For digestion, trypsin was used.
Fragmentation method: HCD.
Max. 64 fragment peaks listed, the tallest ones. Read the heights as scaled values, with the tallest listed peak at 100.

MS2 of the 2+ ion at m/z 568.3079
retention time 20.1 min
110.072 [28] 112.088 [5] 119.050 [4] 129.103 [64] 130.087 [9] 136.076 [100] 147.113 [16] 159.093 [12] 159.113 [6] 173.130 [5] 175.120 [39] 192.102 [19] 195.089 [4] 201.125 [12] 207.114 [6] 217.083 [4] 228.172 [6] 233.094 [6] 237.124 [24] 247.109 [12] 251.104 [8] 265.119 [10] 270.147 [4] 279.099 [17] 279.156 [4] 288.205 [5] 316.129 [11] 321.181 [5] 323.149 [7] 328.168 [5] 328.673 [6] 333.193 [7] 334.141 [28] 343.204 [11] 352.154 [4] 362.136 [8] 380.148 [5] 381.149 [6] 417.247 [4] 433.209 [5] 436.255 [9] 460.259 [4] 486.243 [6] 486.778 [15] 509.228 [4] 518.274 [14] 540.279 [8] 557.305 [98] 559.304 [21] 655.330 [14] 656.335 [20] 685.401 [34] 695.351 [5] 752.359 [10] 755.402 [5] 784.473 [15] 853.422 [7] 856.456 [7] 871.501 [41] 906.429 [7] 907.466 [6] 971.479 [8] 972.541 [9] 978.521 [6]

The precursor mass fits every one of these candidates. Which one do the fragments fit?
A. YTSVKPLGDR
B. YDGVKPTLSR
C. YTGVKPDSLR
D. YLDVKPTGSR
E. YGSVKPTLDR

Answer A: YTSVKPLGDR. Matched b and y ions per candidate: 12 for A, 4 for B, 7 for C, 3 for D and 3 for E.

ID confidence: 99%
Ion assignments: imm Y = 136.076 | y5 = 557.305 | y8 = 871.501 | y1 = 175.120 | y6 = 685.401 | b3-H2O = 334.141 | a2 = 237.124 | precursor-H2O²⁺ = 559.304 | y7 = 784.473 | y9²⁺ = 486.778 | b2-H2O = 247.109 | y6²⁺ = 343.204 | b2 = 265.119 | y9 = 972.541 | y8²⁺ = 436.255 | y5-NH3 = 540.279 | int(VK) = 228.172 | b4-H2O = 433.209 | imm R-NH3 = 112.088 | b3 = 352.154 | y5²⁺ = 279.156